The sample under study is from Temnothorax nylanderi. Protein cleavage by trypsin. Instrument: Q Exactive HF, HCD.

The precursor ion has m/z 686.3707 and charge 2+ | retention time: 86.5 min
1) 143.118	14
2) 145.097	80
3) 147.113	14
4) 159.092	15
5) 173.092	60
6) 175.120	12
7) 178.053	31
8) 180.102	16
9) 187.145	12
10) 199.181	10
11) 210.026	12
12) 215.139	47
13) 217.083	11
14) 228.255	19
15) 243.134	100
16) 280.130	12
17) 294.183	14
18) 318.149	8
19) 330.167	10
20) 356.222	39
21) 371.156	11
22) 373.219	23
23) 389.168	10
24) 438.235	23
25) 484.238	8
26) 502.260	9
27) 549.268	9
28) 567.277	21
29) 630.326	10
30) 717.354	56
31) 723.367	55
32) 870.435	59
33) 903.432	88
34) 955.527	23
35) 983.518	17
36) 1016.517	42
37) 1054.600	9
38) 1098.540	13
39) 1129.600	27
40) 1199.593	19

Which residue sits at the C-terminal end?
It is arginine (R).

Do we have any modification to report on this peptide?
Nope.

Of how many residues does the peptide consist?
Length: 11 residues.

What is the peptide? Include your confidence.
IELLWSQEPTR
Estimated probability: 99%

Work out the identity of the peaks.
175.120 is y1, 373.219 is y3, 502.260 is y4, 630.326 is y5, 717.354 is y6, 903.432 is y7, 1016.517 is y8, 1129.600 is y9, 243.134 is b2, 356.222 is b3, 215.139 is a2, 159.092 is imm(W)
Looks chimeric with: TATDLFGVEGSFK [z=2] - 147.113 is y1, 173.092 is b2, 294.183 is y2, 389.168 is b4, 438.235 is y4, 567.277 is y5, 723.367 is y7, 870.435 is y8, 983.518 is y9, 1199.593 is y11